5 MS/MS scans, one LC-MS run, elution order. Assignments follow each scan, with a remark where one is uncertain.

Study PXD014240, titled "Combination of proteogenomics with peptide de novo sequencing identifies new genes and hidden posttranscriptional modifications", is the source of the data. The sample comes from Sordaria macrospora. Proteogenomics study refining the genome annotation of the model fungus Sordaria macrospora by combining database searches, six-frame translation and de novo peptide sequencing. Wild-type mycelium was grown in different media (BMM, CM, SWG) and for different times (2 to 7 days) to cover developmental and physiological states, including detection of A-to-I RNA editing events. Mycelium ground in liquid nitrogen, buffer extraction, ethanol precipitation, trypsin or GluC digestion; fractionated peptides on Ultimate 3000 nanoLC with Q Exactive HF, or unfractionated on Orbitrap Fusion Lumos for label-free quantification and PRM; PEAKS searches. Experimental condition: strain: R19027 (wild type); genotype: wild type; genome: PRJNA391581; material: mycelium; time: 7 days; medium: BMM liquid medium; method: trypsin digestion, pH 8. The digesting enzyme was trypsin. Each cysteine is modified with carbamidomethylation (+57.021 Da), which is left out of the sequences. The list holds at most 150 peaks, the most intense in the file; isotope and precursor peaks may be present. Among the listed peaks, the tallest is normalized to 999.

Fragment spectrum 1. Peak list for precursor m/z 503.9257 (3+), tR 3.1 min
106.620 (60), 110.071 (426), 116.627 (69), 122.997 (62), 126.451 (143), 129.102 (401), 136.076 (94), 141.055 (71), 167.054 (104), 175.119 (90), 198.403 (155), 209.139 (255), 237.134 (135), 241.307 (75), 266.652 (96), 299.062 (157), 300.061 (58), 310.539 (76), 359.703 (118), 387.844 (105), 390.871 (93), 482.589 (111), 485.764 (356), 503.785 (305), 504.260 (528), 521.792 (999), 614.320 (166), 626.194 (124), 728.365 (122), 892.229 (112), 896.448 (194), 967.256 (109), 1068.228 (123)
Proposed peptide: not identified
Observed mass: 1508.755 Da

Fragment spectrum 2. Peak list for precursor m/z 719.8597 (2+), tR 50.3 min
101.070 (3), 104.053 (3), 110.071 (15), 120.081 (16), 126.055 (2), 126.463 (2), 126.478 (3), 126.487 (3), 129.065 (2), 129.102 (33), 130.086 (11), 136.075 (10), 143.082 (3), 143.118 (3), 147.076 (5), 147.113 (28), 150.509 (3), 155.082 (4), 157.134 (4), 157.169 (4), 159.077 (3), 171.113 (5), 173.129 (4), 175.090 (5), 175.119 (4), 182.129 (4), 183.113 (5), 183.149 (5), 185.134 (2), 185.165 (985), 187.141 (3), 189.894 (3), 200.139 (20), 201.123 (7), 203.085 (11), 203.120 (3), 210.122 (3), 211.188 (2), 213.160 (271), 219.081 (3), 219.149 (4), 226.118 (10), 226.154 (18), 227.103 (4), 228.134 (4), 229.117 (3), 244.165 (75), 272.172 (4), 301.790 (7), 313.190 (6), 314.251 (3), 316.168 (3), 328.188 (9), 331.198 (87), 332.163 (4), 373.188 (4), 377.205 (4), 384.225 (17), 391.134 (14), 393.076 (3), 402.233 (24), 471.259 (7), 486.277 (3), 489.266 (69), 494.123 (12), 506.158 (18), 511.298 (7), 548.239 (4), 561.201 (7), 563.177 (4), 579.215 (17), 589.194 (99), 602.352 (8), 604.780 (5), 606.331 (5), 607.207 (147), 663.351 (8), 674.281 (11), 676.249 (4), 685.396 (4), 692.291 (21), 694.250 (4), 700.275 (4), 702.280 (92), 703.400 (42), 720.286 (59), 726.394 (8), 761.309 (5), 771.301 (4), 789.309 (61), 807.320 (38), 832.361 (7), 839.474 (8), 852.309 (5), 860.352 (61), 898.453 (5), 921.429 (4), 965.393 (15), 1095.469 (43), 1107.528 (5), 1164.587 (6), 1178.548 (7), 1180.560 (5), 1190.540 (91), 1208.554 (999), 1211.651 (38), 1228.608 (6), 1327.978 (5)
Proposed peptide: no reliable match
Observed mass: 1437.705 Da

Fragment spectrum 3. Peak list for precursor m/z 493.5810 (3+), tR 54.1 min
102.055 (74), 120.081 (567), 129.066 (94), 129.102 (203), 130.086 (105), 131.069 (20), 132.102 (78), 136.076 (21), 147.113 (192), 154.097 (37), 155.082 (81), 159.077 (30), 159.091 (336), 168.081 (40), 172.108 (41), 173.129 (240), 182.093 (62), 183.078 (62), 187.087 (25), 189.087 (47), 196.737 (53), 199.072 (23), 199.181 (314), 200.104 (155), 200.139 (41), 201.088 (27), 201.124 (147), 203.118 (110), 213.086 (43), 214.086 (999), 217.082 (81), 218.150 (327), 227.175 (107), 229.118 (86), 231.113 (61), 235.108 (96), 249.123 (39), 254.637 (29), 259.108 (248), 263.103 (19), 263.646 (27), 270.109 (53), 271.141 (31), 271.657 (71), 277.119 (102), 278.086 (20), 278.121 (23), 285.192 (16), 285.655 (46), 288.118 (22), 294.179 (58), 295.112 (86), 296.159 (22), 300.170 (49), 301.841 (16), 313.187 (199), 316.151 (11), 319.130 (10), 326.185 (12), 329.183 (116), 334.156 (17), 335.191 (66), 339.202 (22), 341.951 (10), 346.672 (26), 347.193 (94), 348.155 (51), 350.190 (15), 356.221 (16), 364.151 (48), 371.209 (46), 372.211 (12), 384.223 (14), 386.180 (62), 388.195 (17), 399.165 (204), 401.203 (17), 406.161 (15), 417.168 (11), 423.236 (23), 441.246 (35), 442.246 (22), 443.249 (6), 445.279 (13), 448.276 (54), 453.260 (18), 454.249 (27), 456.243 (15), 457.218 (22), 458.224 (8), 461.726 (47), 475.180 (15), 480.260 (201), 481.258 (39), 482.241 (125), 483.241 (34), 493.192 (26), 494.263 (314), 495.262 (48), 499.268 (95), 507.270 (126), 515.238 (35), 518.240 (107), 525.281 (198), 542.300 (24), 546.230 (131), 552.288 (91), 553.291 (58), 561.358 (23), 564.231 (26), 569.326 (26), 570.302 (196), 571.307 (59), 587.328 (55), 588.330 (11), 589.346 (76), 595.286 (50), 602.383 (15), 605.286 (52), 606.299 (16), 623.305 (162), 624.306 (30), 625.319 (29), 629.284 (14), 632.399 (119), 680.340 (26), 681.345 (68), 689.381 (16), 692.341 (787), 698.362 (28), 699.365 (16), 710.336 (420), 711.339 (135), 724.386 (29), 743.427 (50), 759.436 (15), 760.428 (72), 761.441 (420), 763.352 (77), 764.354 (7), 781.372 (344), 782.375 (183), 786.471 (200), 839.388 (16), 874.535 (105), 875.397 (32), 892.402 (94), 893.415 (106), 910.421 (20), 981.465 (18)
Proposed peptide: not identified
Observed mass: 1477.721 Da
Seems to contain ions of: LLEAILSTK (2+), giving y1 147.11, b2 227.18, y3 335.19, b3 356.22, y4 448.28, y5 561.36, y6 632.40, y7 761.44

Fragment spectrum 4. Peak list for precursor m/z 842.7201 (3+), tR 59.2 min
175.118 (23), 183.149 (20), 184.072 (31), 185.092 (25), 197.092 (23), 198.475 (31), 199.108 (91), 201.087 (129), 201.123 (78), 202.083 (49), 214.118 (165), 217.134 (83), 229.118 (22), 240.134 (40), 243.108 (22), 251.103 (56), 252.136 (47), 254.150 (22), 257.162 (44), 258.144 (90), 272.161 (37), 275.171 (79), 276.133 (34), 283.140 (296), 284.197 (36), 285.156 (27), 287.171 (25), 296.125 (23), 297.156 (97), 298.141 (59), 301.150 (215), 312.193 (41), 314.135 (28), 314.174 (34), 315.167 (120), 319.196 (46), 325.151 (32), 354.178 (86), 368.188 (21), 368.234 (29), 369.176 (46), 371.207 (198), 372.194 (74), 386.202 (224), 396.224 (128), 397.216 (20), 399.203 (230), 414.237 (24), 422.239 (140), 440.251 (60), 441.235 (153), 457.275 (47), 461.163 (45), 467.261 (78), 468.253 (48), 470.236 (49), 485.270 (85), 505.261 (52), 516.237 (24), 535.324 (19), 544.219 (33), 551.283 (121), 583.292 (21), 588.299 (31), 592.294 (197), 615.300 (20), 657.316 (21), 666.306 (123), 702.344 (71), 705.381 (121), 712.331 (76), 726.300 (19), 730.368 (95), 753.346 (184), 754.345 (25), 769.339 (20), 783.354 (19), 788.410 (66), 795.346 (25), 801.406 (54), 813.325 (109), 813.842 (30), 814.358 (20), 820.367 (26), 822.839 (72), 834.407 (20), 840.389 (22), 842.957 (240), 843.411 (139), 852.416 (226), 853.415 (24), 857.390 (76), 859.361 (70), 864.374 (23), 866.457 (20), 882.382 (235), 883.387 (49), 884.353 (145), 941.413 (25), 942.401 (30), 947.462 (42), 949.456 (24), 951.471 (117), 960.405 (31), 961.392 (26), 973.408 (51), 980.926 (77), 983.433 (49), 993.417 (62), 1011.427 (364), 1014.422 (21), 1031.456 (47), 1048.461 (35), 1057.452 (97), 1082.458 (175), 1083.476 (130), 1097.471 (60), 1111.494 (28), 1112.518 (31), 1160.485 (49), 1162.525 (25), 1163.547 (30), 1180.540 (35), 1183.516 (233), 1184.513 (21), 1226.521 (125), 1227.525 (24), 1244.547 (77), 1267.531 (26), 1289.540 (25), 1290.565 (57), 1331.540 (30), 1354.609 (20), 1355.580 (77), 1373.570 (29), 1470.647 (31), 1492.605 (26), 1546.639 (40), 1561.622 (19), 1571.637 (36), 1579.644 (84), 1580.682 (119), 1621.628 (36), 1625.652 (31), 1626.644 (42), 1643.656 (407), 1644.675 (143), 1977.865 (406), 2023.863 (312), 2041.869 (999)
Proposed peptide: unassigned
Observed mass: 2525.138 Da
Seems to contain ions of: AEISDVGNAVTDGADCVM[Oxidation]LSGETAK (3+), giving b2 201.09, b3 314.17, y3 319.20, y5 505.26, y6 592.29, b6 615.30, y7 705.38, y8 852.42

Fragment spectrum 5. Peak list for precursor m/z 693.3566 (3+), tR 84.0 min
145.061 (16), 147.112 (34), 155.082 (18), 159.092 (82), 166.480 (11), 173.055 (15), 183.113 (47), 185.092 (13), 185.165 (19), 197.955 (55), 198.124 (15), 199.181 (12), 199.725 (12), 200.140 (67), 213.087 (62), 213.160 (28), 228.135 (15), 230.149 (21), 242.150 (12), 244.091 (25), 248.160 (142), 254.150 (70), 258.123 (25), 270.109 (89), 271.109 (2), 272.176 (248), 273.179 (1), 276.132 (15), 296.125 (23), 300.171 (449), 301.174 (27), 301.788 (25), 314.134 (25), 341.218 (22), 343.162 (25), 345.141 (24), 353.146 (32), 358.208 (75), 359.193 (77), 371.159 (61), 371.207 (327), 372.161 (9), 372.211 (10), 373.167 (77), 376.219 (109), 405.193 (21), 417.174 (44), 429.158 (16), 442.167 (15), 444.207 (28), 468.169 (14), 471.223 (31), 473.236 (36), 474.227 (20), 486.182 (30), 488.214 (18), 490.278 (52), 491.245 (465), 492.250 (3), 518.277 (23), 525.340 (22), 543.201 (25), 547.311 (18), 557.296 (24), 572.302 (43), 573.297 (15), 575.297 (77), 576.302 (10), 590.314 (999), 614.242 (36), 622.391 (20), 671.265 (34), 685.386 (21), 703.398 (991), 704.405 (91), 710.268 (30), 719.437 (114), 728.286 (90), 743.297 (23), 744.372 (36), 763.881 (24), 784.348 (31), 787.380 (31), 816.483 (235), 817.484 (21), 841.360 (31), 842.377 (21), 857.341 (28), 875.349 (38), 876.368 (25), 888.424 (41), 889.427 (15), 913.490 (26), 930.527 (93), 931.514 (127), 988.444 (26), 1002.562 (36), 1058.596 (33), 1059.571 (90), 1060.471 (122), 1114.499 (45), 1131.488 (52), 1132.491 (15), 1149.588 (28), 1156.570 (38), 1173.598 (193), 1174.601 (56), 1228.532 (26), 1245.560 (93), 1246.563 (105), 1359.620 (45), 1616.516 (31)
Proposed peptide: not identified
Observed mass: 2077.048 Da